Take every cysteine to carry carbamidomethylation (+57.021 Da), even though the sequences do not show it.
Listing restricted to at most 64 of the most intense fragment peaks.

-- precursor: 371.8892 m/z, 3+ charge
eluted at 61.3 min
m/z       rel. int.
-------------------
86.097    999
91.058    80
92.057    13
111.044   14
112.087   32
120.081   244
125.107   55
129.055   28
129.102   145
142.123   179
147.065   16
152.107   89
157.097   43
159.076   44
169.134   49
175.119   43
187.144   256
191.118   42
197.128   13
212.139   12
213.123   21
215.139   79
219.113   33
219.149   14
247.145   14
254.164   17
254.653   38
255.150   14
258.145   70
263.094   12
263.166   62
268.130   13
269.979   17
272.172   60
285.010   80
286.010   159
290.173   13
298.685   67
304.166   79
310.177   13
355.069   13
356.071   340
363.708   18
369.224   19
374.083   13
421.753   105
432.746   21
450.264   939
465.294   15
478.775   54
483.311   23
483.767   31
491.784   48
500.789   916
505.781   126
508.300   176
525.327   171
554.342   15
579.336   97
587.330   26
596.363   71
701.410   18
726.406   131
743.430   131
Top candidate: LTGVFAPRPR (almost certain)
Calculated mass: 1112.6455 Da; Precursor error: +0.3 ppm; Backbone bonds with an ion: 7 of 9; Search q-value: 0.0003; Neutral mass: 1112.646 Da; Order not fixed by the main ion series: G3-V4, P7-R8
Peaks accounted for: y(1) at 175.119, y(2) at 272.172, y(4) at 525.327, y(4)++ at 263.166, y(5) at 596.363, y(5)++ at 298.685, y(6) at 743.430, y(8)++ at 450.264, y(9)++ at 500.789, b(2) at 215.139, y(2)-H2O at 254.164, y(4)-NH3 at 508.300, y(4)-NH3++ at 254.653, y(5)-NH3 at 579.336, y(5)-NH3++ at 290.173, y(6)-NH3 at 726.406, y(6)-NH3++ at 363.708, y(9)-H2O++ at 491.784, b(2)-H2O at 197.128, a(2) at 187.144, int GV-CO at 129.102, int GV at 157.097, int TG at 159.076, int FA-CO at 191.118, int FA at 219.113, int VF-CO at 219.149, int VF at 247.145, int TGV at 258.145, int GVF at 304.166, immonium L/I at 86.097, immonium R-NH3 at 112.087, immonium F at 120.081

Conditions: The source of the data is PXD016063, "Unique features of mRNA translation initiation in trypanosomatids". The study's record names Leishmania tarentolae and Trypanosoma cruzi strain CL Brener. Proteolytic enzyme: trypsin. Spectra were acquired on Q Exactive.